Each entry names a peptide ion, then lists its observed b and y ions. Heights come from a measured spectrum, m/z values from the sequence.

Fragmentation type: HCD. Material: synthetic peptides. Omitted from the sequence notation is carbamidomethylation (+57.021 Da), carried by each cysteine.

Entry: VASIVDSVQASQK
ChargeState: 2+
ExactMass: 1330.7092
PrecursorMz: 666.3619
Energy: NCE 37
mz_values: [147.113, 171.113, 258.145, 275.171, 362.203, 371.229, 433.241, 470.297, 561.299, 660.367, 747.400, 862.427, 961.495, 1074.579, 1161.611, 1232.648]
intensity_values: [12, 86, 84, 12, 49, 16, 52, 2, 37, 20, 46, 93, 100, 11, 22, 7]
annotation: ["y(1)", "b(2)", "b(3)", "y(2)", "y(3)", "b(4)", "y(4)", "b(5)", "y(5)", "y(6)", "y(7)", "y(8)", "y(9)", "y(10)", "y(11)", "y(12)"]

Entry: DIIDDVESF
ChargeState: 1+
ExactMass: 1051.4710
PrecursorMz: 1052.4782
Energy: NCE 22
mz_values: [229.118, 342.202, 382.161, 457.229, 481.229, 572.256, 671.325, 711.283, 800.367, 824.367, 887.399]
intensity_values: [12, 15, 7, 11, 6, 73, 100, 10, 74, 11, 58]
annotation: ["b(2)", "b(3)", "y(3)", "b(4)", "y(4)", "b(5)", "b(6)", "y(6)", "b(7)", "y(7)", "b(8)"]

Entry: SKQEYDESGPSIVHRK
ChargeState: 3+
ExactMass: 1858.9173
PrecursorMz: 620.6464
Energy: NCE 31
mz_values: [147.113, 216.134, 220.640, 270.174, 303.214, 326.716, 344.193, 418.759, 440.273, 447.269, 473.235, 490.785, 539.341, 555.307, 612.820, 636.299, 652.425, 694.352, 739.457, 751.326, 758.873, 822.902, 836.510, 880.368, 893.532, 980.564, 1024.422, 1109.606, 1208.507, 1224.633]
intensity_values: [9, 66, 6, 8, 15, 5, 24, 45, 44, 27, 10, 25, 49, 23, 23, 4, 18, 50, 22, 11, 68, 100, 25, 8, 18, 15, 11, 5, 6, 3]
annotation: ["y(1)", "b(2)", "y(3)²⁺", "y(4)²⁺", "y(2)", "y(5)²⁺", "b(3)", "y(7)²⁺", "y(3)", "y(8)²⁺", "b(4)", "y(9)²⁺", "y(4)", "y(10)²⁺", "y(11)²⁺", "b(5)", "y(5)", "y(12)²⁺", "y(6)", "b(6)", "y(13)²⁺", "y(14)²⁺", "y(7)", "b(7)", "y(8)", "y(9)", "b(9)", "y(10)", "b(11)", "y(11)"]

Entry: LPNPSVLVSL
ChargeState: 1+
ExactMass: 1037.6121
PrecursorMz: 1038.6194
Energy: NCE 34
mz_values: [132.102, 211.144, 219.134, 318.202, 325.187, 422.240, 431.286, 509.272, 608.340, 714.440, 721.424, 820.493, 907.525, 925.535]
intensity_values: [1, 16, 5, 2, 40, 7, 1, 39, 100, 17, 47, 17, 5, 3]
annotation: ["y(1)", "b(2)", "y(2)", "y(3)", "b(3)", "b(4)", "y(4)", "b(5)", "b(6)", "y(7)", "b(7)", "b(8)", "b(9)", "y(9)"]

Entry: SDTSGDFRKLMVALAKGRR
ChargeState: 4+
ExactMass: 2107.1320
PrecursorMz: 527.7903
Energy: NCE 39
mz_values: [130.085, 175.119, 203.066, 258.672, 294.190, 304.114, 350.732, 386.251, 388.242, 435.785, 501.305, 515.989, 516.336, 557.848, 574.307, 587.374, 602.349, 621.895, 636.032, 674.374, 700.458, 771.495]
intensity_values: [9, 100, 36, 6, 7, 5, 9, 10, 11, 10, 11, 100, 82, 6, 5, 11, 57, 8, 75, 20, 5, 6]
annotation: ["y(3)³⁺", "y(1)", "b(2)", "y(4)²⁺", "y(5)²⁺", "b(3)", "y(6)²⁺", "y(7)²⁺", "y(3)", "y(8)²⁺", "y(9)²⁺", "y(13)³⁺", "y(4)", "y(10)²⁺", "b(16)³⁺", "y(5)", "y(16)³⁺", "y(11)²⁺", "y(17)³⁺", "y(18)³⁺", "y(6)", "y(7)"]